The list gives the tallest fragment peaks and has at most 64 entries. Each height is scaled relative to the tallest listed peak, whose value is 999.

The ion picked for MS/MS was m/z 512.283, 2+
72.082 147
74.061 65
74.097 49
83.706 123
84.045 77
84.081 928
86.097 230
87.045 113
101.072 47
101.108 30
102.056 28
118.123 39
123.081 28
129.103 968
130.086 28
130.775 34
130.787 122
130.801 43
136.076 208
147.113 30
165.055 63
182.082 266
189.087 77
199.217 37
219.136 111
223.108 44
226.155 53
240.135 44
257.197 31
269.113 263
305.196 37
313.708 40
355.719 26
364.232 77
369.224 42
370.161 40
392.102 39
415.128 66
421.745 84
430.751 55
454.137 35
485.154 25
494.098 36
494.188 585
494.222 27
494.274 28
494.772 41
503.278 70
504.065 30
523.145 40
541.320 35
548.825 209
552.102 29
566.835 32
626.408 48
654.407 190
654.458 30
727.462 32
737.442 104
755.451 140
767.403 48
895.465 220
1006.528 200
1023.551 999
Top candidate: KQRQLTSY
Assignment confidence: very high
PTMs: none | Calculated monoisotopic mass: 1022.5509 Da | Intensity explained: 52% | Backbone bonds with an ion: 6 of 7 | Residues whose order the peaks leave open: R3-Q4
Peak labels:
  1023.55 precursor
  84.08 Imm-K-NH3
  182.08 y1
  269.11 y2
  86.10 Imm-L/I
  895.47 y7
  136.08 Imm-Y
  654.41 b5
  755.45 b6
  737.44 b6-H2O
  421.75 b7²⁺
  84.05 Imm-Q-NH3
  503.28 precursor-H2O²⁺
  74.06 Imm-T
  626.41 a5
  767.40 y6
  101.07 Imm-Q
  240.14 b2-NH3
  369.22 b6-H2O²⁺
  370.16 y3
  541.32 b4
  727.46 a6
  101.11 a1

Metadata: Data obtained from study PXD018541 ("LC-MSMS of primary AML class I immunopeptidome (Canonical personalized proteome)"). The sample is from Homo sapiens. The sample: material: leukemic blasts; clinical group: acute myeloid leukemia; extract: MHC class I peptides. The peptides were not produced by a protease digestion step. Data were collected on Q Exactive HF.